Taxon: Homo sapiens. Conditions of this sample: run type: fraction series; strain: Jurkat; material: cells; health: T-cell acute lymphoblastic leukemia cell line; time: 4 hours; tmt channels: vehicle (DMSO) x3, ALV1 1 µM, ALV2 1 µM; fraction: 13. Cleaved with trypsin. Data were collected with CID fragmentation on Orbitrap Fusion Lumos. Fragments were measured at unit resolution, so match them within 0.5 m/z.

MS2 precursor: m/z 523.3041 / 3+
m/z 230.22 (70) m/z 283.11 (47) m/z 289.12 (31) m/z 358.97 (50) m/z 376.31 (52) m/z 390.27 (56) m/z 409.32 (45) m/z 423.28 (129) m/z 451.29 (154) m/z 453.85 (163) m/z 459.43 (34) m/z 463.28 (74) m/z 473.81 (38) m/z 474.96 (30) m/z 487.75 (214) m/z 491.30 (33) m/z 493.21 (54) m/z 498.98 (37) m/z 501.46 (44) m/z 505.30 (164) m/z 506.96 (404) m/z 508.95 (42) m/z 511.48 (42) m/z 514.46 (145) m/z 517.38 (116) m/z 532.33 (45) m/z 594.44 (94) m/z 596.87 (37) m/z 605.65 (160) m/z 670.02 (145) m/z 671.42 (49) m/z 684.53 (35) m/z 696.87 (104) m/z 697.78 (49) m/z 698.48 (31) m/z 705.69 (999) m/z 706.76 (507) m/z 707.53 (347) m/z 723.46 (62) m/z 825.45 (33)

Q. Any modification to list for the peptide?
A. The answer is yes: a TMT 6/10/11-plex tag on the N-terminus, a TMT 6/10/11-plex tag on K2 and a TMT 6/10/11-plex tag on K7.

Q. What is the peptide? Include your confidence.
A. {"[TMT6plex]-EK[TMT6plex]EESMK[TMT6plex]": 0.98}

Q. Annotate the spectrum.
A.
487.75 b4++
605.65 y6++
423.28 b3++
517.38 precursor-H2O+++
594.44 y3
723.46 y4
376.31 y1
698.48 b2-H2O